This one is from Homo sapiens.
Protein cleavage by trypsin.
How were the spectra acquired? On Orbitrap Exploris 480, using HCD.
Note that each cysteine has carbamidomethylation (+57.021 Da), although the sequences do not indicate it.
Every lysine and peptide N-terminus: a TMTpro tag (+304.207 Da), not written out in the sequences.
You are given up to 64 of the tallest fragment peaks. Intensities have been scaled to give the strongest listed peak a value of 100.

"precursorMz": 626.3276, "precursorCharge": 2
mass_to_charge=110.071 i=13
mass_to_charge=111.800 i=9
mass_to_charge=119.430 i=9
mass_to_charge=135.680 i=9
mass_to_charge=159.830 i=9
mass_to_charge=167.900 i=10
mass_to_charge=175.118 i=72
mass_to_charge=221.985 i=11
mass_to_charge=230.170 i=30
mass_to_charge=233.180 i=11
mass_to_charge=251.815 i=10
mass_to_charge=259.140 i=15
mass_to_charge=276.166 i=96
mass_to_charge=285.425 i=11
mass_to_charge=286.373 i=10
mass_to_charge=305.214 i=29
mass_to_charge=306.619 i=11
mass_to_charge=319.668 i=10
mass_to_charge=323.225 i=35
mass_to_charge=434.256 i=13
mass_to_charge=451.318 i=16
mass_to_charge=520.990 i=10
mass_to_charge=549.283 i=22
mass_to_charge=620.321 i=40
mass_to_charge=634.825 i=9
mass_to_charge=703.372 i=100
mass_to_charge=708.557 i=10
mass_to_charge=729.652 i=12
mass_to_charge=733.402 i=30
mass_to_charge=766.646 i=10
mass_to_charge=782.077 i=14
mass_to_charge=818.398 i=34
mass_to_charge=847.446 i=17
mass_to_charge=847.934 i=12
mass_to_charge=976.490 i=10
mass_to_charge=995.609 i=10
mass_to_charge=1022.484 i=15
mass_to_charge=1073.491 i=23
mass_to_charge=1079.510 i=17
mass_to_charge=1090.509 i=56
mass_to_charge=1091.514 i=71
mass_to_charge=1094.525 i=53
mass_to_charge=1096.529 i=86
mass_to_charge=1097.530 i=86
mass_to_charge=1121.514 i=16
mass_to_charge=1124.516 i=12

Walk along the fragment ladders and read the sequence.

The precursor ion (m/z 626.3276, charge 2+) has a neutral mass of 1250.641 Da.

y series, C-terminal residue first, counted from water plus a proton (19.018):
y1 175.118: +156.100 = R
y2 276.166: +101.048 = T
y? 703.372: +427.206 = an unresolved gap
y? 818.398: +115.026 = D
Mass difference, last y ion to MH+: 433.25 = E with the terminal +304.21

b-ion series, N-terminus onward, starting at 1.007 (a proton):
b1 434.256: +433.249 = E with the terminal +304.21
b2 549.283: +115.027 = D
b3 620.321: +71.038 = A
b4 733.402: +113.081 = L/I
b5 847.446: +114.044 = N
b6 976.490: +129.044 = E
Difference between MH+ less water and the last b ion: 257.15 = a gap that fits R + T (order open)

Match: EDALNETR, calculated mass 1250.643 Da. The steps do not tell L from I, so the letters chosen there are not shown by the ladders.

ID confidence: firm, 99%
Explained peaks:
| m/z | ion |
|---|---|
| 175.118 | y1 |
| 259.140 | y2-NH3 |
| 276.166 | y2 |
| 305.214 | cleaved tag |
| 434.256 | b1 |
| 549.283 | b2 |
| 620.321 | b3 |
| 703.372 | y6 |
| 733.402 | b4 |
| 818.398 | y7 |
| 847.446 | b5 |
| 976.490 | b6 |